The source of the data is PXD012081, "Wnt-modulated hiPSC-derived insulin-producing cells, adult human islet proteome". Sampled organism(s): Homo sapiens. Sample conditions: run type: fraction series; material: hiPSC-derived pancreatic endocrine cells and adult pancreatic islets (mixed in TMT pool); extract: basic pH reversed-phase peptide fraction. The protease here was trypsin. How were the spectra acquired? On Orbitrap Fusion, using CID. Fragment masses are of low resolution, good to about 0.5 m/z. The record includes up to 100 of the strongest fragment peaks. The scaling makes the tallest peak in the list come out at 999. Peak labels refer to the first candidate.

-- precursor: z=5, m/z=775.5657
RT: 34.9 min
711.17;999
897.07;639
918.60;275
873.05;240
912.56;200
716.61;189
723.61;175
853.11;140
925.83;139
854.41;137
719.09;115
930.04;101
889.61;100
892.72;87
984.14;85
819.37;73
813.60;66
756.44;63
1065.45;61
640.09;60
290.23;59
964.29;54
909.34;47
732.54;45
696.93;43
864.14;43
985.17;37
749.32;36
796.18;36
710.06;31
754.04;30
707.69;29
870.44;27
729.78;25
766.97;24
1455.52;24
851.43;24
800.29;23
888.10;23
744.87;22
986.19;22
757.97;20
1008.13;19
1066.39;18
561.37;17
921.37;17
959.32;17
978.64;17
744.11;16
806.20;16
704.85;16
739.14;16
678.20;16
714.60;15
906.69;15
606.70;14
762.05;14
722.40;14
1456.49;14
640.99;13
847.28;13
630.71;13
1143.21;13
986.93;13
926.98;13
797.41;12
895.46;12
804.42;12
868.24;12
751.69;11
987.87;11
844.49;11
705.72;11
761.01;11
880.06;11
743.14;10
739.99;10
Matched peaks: [(796.18, "y7"), (853.11, "y8 +G"), (984.14, "y9 +M"), (710.06, "y14++"), (873.05, "y19++"), (930.04, "y20++ +D"), (696.93, "b7++"), (1065.45, "b12++"), (851.43, "b18+++"), (870.44, "b19+++ +G"), (889.61, "b20+++ +G"), (918.60, "b21+++ +S"), (729.78, "y15-H2O++"), (912.56, "b21-H2O+++"), (719.09, "a4"), (985.17, "y9 isotope")]
Interpretation: [+229.1629]-NEC[+57.0215]NQC[+57.0215]K[+229.1629]APK[+229.1629]PDGPGGGPGGSHMGGNYGDDR (confidence 0.99)
Theoretical neutral mass: 3872.7986 Da; Precursor error: -1.7 ppm; Bond coverage: 11 of 30; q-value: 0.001; Protein: RNA-binding protein FUS (FUS, P35637); Protein positions: 442-472; Precursor neutral mass: 3872.792 Da; Residues the ladder does not order: N1-K7, A8-P11, G13-G17, G25-R31